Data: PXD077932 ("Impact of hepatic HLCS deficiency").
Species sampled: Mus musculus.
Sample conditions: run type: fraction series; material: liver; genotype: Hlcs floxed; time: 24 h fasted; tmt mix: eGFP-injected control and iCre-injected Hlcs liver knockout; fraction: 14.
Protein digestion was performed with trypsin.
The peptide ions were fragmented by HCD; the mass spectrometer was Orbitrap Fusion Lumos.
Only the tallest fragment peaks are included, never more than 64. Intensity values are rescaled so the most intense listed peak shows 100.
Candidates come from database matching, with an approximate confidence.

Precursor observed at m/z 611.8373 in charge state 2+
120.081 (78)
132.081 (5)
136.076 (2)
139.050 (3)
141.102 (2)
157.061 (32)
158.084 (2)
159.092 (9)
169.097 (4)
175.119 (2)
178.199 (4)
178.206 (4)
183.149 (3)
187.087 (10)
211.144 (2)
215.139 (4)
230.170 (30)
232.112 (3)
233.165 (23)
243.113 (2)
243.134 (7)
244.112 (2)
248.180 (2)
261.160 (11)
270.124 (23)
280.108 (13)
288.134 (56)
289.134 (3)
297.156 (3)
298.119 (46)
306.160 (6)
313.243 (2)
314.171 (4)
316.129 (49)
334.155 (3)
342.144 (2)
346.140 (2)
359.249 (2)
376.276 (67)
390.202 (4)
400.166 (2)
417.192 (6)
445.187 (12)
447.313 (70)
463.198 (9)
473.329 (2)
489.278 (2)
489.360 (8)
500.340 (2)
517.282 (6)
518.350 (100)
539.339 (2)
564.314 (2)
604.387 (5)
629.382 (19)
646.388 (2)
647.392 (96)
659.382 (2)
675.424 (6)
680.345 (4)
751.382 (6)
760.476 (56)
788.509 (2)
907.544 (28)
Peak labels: 376.276 y(1), 447.313 y(2), 518.350 y(3), 647.392 y(4), 760.476 y(5), 907.544 y(6), 316.129 b(2), 463.198 b(3), 359.249 y(1)-17, 500.340 y(3)-18, 629.382 y(4)-18, 298.119 b(2)-18, 445.187 b(3)-18, 288.134 a(2), 215.139 LE-28 internal, 233.165 FL-28 internal, 243.134 LE internal, 261.160 FL internal, 306.160 WF-28 internal, 314.171 LEA internal, 334.155 WF internal, 390.202 FLE internal, 120.081 imm F, 159.092 imm W, 230.170 intact tag
Peptide candidates:
1. EWFLEAAK(+229.16) (99%)
Mods: a TMT 6/10/11-plex tag on K8 | Molecular formula: C56[13C]4H88N11[15N]O15 | Intensity explained: 81% | Backbone bonds with an ion: 6 of 7 | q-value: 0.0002 | Measured neutral mass: 1221.660 Da | Order not fixed by the main ion series: E1-W2